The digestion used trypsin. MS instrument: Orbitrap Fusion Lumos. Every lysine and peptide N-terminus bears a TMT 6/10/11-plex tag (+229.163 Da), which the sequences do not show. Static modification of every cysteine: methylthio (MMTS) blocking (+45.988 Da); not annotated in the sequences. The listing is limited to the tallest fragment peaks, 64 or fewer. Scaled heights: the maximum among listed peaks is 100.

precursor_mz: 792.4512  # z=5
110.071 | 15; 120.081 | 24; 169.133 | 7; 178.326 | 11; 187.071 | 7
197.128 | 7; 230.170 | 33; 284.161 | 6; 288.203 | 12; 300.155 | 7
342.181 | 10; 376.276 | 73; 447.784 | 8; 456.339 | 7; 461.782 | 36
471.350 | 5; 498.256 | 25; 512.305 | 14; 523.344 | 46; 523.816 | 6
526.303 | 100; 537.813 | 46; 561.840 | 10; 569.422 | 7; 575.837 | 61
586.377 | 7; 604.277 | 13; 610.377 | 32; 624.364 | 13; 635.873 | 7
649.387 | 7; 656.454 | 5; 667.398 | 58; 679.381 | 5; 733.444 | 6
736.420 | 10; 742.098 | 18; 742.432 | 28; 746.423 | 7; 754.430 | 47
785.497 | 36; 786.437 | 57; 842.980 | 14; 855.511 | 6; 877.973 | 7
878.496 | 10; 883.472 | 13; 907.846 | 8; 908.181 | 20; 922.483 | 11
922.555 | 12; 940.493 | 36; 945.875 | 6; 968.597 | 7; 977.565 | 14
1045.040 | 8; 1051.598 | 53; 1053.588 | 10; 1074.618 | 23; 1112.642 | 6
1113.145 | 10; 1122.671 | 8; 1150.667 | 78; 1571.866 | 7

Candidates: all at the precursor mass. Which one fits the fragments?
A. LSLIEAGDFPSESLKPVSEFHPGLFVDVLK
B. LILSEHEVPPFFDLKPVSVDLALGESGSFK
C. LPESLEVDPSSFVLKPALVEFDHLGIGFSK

Candidate B, LILSEHEVPPFFDLKPVSVDLALGESGSFK.

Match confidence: 99%
Explained peaks: 376.276 = y1 +K; 523.344 = y2 +F; 610.377 = y3 +S; 667.398 = y4 +G; 754.430 = y5 +S; 883.472 = y6 +E; 940.493 = y7 +G; 1053.588 = y8 +L; 456.339 = b2 +LI; 569.422 = b3 +L; 656.454 = b4 +S; 785.497 = b5 +E; 922.555 = b6 +H; 461.782 = b6(2+); 1051.598 = b7 +E; 526.303 = b7(2+); 1150.667 = b8 +V; 575.837 = b8(2+); 624.364 = b9(2+) +P; 746.423 = b11(2+) +PF; 1112.642 = b15(2+); 742.098 = b15(3+); 907.846 = b20(3+); 649.387 = y4-H2O; 736.420 = y5-H2O; 922.483 = y7-H2O; 1122.671 = a8; 169.133 = int VP-CO; 187.071 = int GE; 197.128 = int VP; 284.161 = int PVS; 300.155 = int DLA; 342.181 = int PPF; 471.350 = int LK; 498.256 = int PVSVD; 586.377 = int DLK; 604.277 = int PPFFD; 733.444 = int FDLK; 977.565 = int PFFDLK; 110.071 = imm. H; 120.081 = imm. F; 230.170 = tag ion; 742.432 = b15(3+) M+1; 908.181 = b20(3+) M+1; 1113.145 = b15(2+) M+1